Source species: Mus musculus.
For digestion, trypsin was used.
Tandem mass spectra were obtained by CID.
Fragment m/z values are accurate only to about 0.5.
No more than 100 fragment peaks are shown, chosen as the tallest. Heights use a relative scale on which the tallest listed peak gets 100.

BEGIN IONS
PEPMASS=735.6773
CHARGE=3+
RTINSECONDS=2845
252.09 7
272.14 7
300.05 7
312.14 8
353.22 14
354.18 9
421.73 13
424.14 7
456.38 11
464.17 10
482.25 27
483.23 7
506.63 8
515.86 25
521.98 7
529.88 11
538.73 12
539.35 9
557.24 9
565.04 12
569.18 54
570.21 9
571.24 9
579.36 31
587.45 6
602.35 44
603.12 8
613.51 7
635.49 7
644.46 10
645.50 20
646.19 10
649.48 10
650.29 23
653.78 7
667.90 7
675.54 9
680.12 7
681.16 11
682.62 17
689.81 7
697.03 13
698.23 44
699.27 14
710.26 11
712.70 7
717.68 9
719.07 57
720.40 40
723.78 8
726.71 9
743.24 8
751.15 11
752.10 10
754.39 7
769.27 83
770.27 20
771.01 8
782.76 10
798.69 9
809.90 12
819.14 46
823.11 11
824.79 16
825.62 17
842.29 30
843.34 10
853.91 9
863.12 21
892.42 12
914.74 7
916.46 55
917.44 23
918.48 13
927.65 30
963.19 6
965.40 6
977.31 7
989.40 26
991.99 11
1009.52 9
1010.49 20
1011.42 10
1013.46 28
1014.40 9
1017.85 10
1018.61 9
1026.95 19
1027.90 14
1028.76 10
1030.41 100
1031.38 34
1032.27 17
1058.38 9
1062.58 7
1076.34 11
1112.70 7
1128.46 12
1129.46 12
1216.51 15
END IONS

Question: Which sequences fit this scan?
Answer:
#1 NHYQAEVFSVNFAESEEAK[+6.0201]: 99%

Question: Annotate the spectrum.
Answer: 353.22 (y3), 482.25 (y4), 569.18 (y5), 698.23 (y6), 769.27 (y7), 916.46 (y8), 1030.41 (y9), 515.86 (y9 2+), 1216.51 (y11), 977.31 (y17 2+), 252.09 (b2), 272.14 (b4 2+), 743.24 (b6), 842.29 (b7), 421.73 (b7 2+), 989.40 (b8), 1076.34 (b9), 538.73 (b9 2+), 645.50 (b11 2+), 719.07 (b12 2+), 754.39 (b13 2+), 819.14 (b14 2+), 1026.95 (b18 2+), 464.17 (y4-H2O), 506.63 (y9-H2O 2+), 1058.38 (b9-H2O), 579.36 (b10-H2O 2+), 809.90 (b14-H2O 2+), 483.23 (y4 13C), 570.21 (y5 13C), 699.27 (y6 13C), 770.27 (y7 13C), 843.34 (b7 13C), 917.44 (y8 13C), 1031.38 (y9 13C)

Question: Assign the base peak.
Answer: Identity of m/z 1030.41: y9 - the last 9 residues (NFAESEEAK), charge 1+.

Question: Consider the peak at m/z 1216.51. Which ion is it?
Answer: At m/z 1216.51 the ion is y11, which denotes the last 11 residues (SVNFAESEEAK), charge 1+.

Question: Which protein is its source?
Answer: Alpha-1-antitrypsin 1-1 (Serpina1a, P07758), residues 154 to 172; the same sequence is also encoded elsewhere (other genes: 4).